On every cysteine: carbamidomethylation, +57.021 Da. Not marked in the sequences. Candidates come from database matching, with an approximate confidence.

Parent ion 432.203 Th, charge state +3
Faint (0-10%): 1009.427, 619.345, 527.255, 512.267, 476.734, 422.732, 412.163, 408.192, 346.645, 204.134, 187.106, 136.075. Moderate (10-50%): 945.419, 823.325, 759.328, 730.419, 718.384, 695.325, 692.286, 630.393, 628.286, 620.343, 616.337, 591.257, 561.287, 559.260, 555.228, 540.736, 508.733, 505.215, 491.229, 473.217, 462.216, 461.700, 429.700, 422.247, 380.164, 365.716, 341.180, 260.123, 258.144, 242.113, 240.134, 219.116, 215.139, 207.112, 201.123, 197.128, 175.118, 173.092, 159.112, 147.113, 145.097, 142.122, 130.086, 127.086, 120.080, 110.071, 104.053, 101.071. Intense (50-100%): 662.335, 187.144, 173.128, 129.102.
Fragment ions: 147.113 [y1 +K] | 408.192 [y4 +GGM(ox)] | 555.228 [y5 +M(ox)] | 692.286 [y6 +H] | 346.645 [y6^2] | 823.325 [y7 +M] | 412.163 [y7^2] | 461.700 [y8^2 +V] | 1009.427 [y9 +S] | 505.215 [y9^2] | 540.736 [y10^2 +A] | 591.257 [y11^2 +T] | 215.139 [b2 +IT] | 129.102 [y1-H2O] | 130.086 [y1-NH3] | 491.229 [y5-CH4SO] | 628.286 [y6-CH4SO] | 759.328 [y7-CH4SO] | 380.164 [y7-CH4SO^2] | 429.700 [y8-CH4SO^2] | 473.217 [y9-CH4SO^2] | 508.733 [y10-CH4SO^2] | 559.260 [y11-CH4SO^2] | 197.128 [b2-H2O] | 187.144 [a2] | 240.134 [int ASV-H2O] | 242.113 [int TAS-H2O] | 258.144 [int ASV] | 260.123 [int TAS] | 104.053 [imm(M)] | 110.071 [imm(H)]
Leading candidate: ITASVMHM(ox)GGM(ox)K, probability 0.99
Mods: oxidation on M8 and oxidation on M11
Chemical formula: C52H91N15O17S3
Theoretical neutral mass: 1293.5880 Da
Explained intensity: 54%
Residues whose order the peaks leave open: G9-M11

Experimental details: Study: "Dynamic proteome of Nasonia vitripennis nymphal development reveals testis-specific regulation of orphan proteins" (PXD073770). The sample derives from Nasonia vitripennis. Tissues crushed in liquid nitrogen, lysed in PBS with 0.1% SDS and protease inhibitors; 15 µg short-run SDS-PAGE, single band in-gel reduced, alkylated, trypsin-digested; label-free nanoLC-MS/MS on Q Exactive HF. For digestion, trypsin was used. Analysis was carried out on Q Exactive HF.